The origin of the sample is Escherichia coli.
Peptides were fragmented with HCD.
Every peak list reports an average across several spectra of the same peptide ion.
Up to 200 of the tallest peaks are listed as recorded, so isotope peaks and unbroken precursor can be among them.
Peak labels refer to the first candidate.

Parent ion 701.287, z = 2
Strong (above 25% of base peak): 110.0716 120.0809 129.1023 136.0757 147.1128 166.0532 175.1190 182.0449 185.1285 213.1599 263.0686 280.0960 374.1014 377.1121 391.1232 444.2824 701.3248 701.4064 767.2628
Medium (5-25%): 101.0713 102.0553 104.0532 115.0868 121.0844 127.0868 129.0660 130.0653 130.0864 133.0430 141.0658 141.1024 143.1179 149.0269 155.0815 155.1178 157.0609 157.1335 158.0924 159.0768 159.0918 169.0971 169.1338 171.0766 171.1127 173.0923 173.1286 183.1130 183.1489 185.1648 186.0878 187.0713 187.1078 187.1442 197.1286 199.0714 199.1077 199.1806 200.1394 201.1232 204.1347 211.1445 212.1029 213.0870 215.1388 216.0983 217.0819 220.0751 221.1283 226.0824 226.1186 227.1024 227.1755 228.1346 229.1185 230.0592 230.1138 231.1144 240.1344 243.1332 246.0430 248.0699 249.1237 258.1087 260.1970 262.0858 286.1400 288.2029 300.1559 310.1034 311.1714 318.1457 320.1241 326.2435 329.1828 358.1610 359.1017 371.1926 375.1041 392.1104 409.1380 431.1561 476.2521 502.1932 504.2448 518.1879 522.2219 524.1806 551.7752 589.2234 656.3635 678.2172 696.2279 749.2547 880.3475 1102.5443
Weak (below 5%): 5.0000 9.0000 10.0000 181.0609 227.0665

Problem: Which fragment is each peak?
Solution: 102.06: imm E | 104.05: imm M | 120.08: imm F | 121.08: imm F isotope | 133.04: a(1) | 166.05: y(1) | 216.10: y(2)-CH4SO | 220.08: a(2) | 230.06: b(2)-H2O | 248.07: b(2) | 262.09: y(2)-H2O | 263.07: y(2)-NH3 | 280.10: y(2) | 300.16: DAI internal | 320.12: FGD internal | 359.10: b(3)-H2O | 377.11: b(3) | 391.12: y(3)-H2O | 392.11: y(3)-NH3 | 409.14: y(3) | 522.22: y(4) | 524.18: b(4) | 678.22: b(6)-H2O | 696.23: b(6) | 749.25: b(7)-H2O | 767.26: b(7) | 880.35: b(8)

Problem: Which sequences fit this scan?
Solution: C[Carbamidomethyl]SEFGDAIIENM[Oxidation] (confidence 0.99)

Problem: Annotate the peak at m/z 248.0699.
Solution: The m/z 248.0699 peak is b(2), meaning the first 2 residues (CS), charge 1+.

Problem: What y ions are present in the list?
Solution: y1, y2, y3 and y4.

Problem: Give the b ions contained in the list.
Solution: b2, b3, b4, b6, b7 and b8.